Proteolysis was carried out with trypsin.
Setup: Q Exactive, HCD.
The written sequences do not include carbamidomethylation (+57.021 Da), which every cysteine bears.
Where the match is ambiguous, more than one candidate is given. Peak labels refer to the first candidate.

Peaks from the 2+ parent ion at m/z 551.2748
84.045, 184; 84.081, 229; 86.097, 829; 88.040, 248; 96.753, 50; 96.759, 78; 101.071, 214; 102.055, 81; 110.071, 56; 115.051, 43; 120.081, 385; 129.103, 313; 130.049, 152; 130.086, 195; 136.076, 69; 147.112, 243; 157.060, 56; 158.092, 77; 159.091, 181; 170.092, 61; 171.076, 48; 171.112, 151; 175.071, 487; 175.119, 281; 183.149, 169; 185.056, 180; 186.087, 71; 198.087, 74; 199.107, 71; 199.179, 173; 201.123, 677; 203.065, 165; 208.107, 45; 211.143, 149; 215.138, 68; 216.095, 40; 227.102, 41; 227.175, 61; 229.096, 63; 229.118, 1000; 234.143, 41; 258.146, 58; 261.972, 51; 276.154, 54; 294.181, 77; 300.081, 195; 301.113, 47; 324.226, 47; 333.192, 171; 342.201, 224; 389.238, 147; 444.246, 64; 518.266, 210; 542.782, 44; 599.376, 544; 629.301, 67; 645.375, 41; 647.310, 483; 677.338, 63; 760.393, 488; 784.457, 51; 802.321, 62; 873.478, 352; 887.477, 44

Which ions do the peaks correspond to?
imm E-18	84.045
imm K-17	84.081
imm L/I	86.097
a1	88.040
imm Q	101.071
imm E	102.055
y1-18	129.103
y1-17	130.086
y1	147.112
a2	175.071
b2-18	185.056
b2	203.065
y2-18	258.146
y2	276.154
b3-18	300.081
int DGQ	301.113
int PLL	324.226
y3	389.238
y5	599.376
y7	784.457

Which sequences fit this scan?
DSDGQPLLEK
How sure: confident, 99%
Looks chimeric with: VEILETNQR (2+, m/z 551.30): y1 175.119, b2 229.118, b3 342.201, y4 518.266, y5 647.310, y6 760.393, y7 873.478